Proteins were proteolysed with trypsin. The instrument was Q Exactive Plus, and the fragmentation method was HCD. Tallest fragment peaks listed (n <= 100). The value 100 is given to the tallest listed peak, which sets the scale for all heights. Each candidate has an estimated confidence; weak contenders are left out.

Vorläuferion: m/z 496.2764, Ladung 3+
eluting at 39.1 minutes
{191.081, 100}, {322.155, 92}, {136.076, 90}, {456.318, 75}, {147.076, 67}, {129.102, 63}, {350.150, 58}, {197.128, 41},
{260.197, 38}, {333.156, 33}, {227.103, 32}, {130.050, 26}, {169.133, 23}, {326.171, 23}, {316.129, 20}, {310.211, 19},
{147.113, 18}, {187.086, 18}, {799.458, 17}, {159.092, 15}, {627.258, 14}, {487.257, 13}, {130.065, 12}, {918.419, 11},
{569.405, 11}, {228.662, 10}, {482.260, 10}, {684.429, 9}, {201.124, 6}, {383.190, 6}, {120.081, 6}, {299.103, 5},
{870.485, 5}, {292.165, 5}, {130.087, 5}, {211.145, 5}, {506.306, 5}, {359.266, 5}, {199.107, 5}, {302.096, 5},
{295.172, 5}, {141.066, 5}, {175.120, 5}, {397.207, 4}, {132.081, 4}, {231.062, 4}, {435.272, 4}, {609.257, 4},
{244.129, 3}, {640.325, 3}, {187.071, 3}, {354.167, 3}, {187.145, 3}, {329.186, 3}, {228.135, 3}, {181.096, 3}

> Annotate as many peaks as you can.
147.11 is y1 | 260.20 is y2 | 359.27 is y3 | 456.32 is y4 | 228.66 is y4++ | 569.41 is y5 | 684.43 is y6 | 799.46 is y7 | 870.49 is y8 | 292.17 is b2 | 918.42 is b8 | 129.10 is y1-H2O | 130.09 is y1-NH3 | 302.10 is internal ADD | 310.21 is internal IPV | 326.17 is internal PEV | 397.21 is internal PEVA | 627.26 is internal PEVADD | 136.08 is imm Y

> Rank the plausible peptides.
YKPEVADDIPVLK, 0.99

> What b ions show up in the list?
b2 and b8.

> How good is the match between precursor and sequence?
Theory gives m/z 496.2766; the error is then -0.4 ppm.